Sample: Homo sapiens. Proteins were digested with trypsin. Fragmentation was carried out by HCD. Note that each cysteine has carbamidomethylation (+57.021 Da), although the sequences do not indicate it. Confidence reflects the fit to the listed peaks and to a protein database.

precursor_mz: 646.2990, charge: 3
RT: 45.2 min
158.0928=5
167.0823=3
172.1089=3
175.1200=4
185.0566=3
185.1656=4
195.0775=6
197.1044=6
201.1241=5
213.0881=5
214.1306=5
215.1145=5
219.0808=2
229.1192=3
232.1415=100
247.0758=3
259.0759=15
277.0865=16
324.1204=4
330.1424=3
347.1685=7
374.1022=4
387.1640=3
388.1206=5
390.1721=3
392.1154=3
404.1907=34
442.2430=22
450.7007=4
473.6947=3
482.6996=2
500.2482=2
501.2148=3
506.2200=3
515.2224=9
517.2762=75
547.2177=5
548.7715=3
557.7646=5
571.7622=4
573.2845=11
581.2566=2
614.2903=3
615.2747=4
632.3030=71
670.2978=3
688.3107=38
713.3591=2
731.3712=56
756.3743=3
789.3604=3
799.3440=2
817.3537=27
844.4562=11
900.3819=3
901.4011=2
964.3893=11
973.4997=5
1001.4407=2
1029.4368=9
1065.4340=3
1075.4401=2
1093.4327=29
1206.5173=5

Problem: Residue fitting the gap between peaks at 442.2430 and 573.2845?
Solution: Difference 131.0415, in line with methionine (M) (residue mass 131.0405).

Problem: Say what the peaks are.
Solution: y1-17 at 158.09 | y1 at 175.12 | b2-17 at 197.10 | int(LD-28) at 201.12 | b2 at 214.13 | y2-17 at 215.11 | int(DM-28) at 219.08 | int(LD) at 229.12 | y2 at 232.14 | int(DM) at 247.08 | int(EM(+15.99)-18) at 259.08 | int(EM(+15.99)) at 277.09 | y3-17 at 330.14 | y3 at 347.17 | int(DEM(+15.99)-18) at 374.10 | y4-17 at 387.16 | int(M(+15.99)EL) at 390.17 | int(DEM(+15.99)) at 392.12 | y4 at 404.19 | b4 at 442.24 | b8-18^2 at 473.69 | b8^2 at 482.70 | y5-17 at 500.25 | y5 at 517.28 | b9^2 at 547.22 | b5 at 573.28 | y6-18 at 614.29 | y6-17 at 615.27 | y6 at 632.30 | b6-18 at 670.30 | b6 at 688.31 | y7-18 at 713.36 | y7 at 731.37 | a7 at 789.36 | b7-18 at 799.34 | b7 at 817.35 | y8 at 844.46 | b8 at 964.39 | y9 at 973.50 | b9-64 at 1029.44 | a9 at 1065.43 | b9 at 1093.43 | b10 at 1206.52

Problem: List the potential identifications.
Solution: GRLDMDEM(+15.99)ELVDLGDGR 0.99

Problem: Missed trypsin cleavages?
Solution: 1, after R2.